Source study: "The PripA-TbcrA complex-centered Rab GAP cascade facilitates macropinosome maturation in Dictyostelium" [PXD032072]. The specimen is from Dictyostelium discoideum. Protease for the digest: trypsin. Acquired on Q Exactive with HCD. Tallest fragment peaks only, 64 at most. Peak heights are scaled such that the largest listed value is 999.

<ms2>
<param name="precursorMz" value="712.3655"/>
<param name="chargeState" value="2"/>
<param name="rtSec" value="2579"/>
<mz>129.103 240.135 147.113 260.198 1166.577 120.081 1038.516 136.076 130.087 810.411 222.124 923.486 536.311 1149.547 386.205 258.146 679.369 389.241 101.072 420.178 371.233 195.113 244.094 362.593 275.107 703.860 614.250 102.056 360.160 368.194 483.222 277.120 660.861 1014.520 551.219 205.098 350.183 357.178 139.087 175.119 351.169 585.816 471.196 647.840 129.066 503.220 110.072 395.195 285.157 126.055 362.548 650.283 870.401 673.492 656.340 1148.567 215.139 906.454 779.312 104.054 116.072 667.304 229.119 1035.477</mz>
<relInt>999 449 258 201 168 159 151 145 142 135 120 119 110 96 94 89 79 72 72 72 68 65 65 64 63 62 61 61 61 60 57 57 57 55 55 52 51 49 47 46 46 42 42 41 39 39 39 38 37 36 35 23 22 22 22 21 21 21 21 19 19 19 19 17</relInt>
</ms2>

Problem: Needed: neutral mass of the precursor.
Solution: 1422.716 Da; that is (m/z − 1.00728) times 2.

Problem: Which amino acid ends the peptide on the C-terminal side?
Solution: Lysine, K.

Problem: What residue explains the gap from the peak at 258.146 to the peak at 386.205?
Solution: The separation is 128.059, consistent with glutamine (Q) at residue mass 128.059.

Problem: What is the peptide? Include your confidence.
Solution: EKQDLME(me)FEIK
Confidence in the match: 90%
Other candidates: -

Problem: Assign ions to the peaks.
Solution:
m/z 147.113: y1 +K
m/z 260.198: y2 +I
m/z 389.241: y3 +E
m/z 536.311: y4 +F
m/z 679.369: y5 +E(me)
m/z 810.411: y6 +M
m/z 923.486: y7 +L
m/z 1038.516: y8 +D
m/z 1166.577: y9 +Q
m/z 647.840: y10^2+ +K
m/z 258.146: b2 +EK
m/z 386.205: b3 +Q
m/z 1035.477: b8
m/z 129.103: y1-H2O
m/z 130.087: y1-NH3
m/z 371.233: y3-H2O
m/z 906.454: y7-NH3
m/z 1148.567: y9-H2O
m/z 1149.547: y9-NH3
m/z 240.135: b2-H2O
m/z 368.194: b3-H2O
m/z 483.222: b4-H2O
m/z 870.401: b7-H2O
m/z 102.056: a1
m/z 703.860: precursor-NH3^2+
m/z 229.119: int. DL
m/z 244.094: int. QD
m/z 275.107: int. ME(me)
m/z 277.120: int. FE
m/z 357.178: int. QDL
m/z 360.160: int. DLM
m/z 420.178: int. E(me)FE
m/z 503.220: int. DLME(me)
m/z 551.219: int. ME(me)FE
m/z 101.072: imm Q
m/z 104.054: imm M
m/z 120.081: imm F

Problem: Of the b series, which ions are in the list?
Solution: b2, b3 and b8.

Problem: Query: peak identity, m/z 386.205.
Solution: m/z 386.205 is labelled b3, which refers to the first 3 residues (EKQ), charge 1+.